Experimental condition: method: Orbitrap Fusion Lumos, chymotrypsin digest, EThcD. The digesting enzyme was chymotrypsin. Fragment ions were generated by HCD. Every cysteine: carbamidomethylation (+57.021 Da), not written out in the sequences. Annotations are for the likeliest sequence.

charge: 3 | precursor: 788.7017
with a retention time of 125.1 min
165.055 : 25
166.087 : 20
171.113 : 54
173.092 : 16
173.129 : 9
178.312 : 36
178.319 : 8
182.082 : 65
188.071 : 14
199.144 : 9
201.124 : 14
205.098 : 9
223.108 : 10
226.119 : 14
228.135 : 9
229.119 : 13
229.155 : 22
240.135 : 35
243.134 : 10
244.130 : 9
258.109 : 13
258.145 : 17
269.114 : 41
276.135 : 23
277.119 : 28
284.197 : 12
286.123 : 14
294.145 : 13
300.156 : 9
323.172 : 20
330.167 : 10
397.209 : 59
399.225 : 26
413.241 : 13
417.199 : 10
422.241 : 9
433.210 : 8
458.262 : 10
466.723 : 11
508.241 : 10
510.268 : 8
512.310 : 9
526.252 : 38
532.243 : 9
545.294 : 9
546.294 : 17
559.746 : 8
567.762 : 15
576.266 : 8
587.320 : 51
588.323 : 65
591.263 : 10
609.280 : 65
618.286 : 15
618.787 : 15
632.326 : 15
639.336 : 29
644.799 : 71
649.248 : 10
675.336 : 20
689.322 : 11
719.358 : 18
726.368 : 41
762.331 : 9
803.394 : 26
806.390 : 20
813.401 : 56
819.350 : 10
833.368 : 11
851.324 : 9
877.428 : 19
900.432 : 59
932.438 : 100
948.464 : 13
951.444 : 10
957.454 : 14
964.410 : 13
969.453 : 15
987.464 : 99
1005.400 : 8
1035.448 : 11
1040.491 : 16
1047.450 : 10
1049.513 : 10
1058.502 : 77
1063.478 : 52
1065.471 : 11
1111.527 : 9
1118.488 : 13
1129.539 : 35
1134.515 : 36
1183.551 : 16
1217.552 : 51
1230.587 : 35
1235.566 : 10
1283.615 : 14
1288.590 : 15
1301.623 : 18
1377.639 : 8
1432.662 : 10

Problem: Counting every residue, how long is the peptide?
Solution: A total of 22 residues.

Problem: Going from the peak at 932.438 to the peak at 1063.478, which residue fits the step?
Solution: The match is methionine (M): gap 131.040, residue mass 131.040.

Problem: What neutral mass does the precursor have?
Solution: (m/z − 1.00728) × 3 = 2363.083 Da.

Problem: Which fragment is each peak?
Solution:
mz,ion
182.08,y1 +Y
269.11,y2 +S
397.21,y3 +K
526.25,y4 +E
639.34,y5 +L
726.37,y6 +S
813.40,y7 +S
900.43,y8 +S
987.46,y9 +S
1058.50,y10 +A
1129.54,y11 +A
1230.59,y12 +T
1301.62,y13 +A
1432.66,y14 +M
171.11,b2 +VA
284.20,b3 +L
399.23,b4 +D
546.29,b5 +F
675.34,b6 +E
803.39,b7 +Q
932.44,b8 +E
1063.48,b9 +M
1134.52,b10 +A
1235.57,b11 +T
1377.64,b13 +AA
508.24,y4-H2O
969.45,y9-H2O
1040.49,y10-H2O
1111.53,y11-H2O
1283.62,y13-H2O
1217.55,b11-H2O
1288.59,b12-H2O
173.09,AT internal
173.13,SL-CO internal
201.12,SL internal
226.12,ATA-H2O internal
229.12,LD internal
240.14,EK-H2O internal
243.13,LE internal
244.13,ATA internal
258.11,EQ internal
258.15,EK internal
277.12,FE internal
300.16,ALD internal
330.17,SLE internal
417.20,SSLE internal
458.26,SLEK internal

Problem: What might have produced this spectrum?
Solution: VALDFEQEMATAASSSSLEKSY (confident, 99%)

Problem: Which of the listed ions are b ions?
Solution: b2, b3, b4, b5, b6, b7, b8, b9, b10, b11 and b13.